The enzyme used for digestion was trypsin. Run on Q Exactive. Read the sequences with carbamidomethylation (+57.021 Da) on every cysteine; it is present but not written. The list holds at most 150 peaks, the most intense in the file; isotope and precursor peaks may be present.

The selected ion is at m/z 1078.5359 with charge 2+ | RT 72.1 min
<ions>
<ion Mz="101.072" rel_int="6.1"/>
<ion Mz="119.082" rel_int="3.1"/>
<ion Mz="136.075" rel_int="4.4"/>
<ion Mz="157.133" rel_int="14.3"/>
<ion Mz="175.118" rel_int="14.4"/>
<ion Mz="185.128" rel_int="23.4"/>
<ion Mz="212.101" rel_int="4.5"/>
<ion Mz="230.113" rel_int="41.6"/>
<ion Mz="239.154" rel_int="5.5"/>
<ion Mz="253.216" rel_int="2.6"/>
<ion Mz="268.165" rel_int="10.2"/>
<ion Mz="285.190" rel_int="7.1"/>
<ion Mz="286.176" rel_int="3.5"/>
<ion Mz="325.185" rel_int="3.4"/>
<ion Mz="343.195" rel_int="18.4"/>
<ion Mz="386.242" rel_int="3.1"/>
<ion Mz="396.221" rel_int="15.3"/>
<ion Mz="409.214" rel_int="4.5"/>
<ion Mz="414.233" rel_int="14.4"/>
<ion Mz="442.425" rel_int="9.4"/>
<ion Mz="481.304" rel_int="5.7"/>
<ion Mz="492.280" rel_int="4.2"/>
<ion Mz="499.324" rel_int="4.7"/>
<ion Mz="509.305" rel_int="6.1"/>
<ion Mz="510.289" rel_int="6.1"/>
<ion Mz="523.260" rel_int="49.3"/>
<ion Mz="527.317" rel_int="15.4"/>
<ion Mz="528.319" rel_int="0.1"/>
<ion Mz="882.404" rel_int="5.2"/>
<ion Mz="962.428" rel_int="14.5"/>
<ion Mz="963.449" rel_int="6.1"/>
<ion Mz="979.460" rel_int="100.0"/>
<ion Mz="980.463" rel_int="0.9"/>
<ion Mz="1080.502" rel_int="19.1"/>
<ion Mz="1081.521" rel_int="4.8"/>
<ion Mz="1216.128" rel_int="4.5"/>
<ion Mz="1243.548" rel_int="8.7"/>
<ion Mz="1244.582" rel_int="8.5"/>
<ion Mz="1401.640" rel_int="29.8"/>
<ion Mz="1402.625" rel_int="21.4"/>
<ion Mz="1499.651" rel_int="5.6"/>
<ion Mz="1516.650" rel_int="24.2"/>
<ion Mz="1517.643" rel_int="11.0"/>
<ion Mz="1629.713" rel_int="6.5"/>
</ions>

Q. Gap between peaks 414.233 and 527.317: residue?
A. Gap 113.084: leucine or isoleucine (L/I), residue mass 113.084.

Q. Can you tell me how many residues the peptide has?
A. 19 residues in total.

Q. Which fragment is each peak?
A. y1 +R = 175.118, y3 +SF = 409.214, y4 +N = 523.260, y7 +PFD = 882.404, y8 +P = 979.460, y9 +T = 1080.502, y12 +GTY = 1401.640, y13 +D = 1516.650, b2 +AL = 185.128, b3 +T = 286.176, b4 +Q = 414.233, b5 +L = 527.317, y8-NH3 = 962.428, y13-NH3 = 1499.651, b3-H2O = 268.165, b4-H2O = 396.221, b5-H2O = 509.305, b5-NH3 = 510.289, a2 = 157.133, a5 = 499.324, int. TQ-H2O = 212.101, int. TQ = 230.113, int. LTQ-H2O = 325.185, int. LTQ = 343.195, Imm-Q = 101.072, Imm-Y = 136.075, b5 isotope = 528.319, y8 isotope = 980.463, y13 isotope = 1517.643

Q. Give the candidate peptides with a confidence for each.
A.
#1 ALTQLIDGTYTPPFDNSFR - 99%

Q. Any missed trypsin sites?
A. No, none.

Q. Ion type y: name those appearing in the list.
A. y1, y3, y4, y7, y8, y9, y12 and y13.

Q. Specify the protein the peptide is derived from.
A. Alpha-1,4 glucan phosphorylase (HMPREF9195_00355, A0AA87NN68, Treponema medium), residues 718 to 736.